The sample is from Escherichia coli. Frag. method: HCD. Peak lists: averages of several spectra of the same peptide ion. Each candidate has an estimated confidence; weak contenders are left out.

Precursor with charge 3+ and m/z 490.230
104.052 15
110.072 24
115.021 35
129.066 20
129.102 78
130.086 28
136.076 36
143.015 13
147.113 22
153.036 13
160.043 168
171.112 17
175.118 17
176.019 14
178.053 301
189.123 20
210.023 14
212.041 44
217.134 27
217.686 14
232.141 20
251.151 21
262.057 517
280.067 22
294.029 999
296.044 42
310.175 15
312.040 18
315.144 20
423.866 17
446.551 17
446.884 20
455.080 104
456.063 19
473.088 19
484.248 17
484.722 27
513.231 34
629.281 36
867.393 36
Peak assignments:
175.118 y1
232.141 y2
629.281 y5
315.144 y5++
484.722 y9++
513.231 y10++
423.866 y12+++
129.066 b2
104.052 imm M
110.072 imm H
Candidate sequences:
* AGAPFGPGANPM[Dioxidation]HGR (0.90)
Mods: dioxidation on M12
Cleavages seen: 7 of 14
Protein: Formate acetyltransferase 1 (pflB, P09373)
Species: Escherichia coli